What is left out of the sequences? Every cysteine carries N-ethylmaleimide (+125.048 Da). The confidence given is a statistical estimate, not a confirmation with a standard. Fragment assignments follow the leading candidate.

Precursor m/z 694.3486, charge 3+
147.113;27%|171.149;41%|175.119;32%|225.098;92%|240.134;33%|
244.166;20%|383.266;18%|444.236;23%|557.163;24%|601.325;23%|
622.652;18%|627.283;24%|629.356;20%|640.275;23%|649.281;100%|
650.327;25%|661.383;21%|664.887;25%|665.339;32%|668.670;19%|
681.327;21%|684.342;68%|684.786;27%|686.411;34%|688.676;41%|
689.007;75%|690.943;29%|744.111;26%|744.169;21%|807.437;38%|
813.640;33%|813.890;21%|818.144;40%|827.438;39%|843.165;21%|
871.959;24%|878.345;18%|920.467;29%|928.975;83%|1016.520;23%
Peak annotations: y1 at 175.12; b2 at 225.10; y7^2+ at 444.24; y10^2+ at 629.36; y16^3+ at 665.34; precursor-NH3^3+ at 688.68; precursor-NH3^3+ iso1 at 689.01; y13^2+ at 807.44; y14^2+ at 871.96; y15-NH3^2+ at 920.47; y15^2+ at 928.98; y8 at 1016.52
What it could be: {"SHNEIQDKLEQAQQKER": "high, 90%"}
Modified residues: none
Elemental formula: C85H141N29O32
Mass error: -2.8 ppm
Explained intensity: 38%
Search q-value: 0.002

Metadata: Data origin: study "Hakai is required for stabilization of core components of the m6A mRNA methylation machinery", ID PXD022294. Sampled organism(s): Drosophila melanogaster. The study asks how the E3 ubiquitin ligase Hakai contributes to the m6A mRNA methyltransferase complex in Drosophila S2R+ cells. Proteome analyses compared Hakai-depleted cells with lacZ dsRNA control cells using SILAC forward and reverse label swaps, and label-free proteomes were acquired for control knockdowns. Conditions of this sample: strain: S2R+; material: cells; genotype: control knockdown (lacZ dsRNA). Proteins were digested with trypsin. These are HCD spectra acquired on Q Exactive Plus.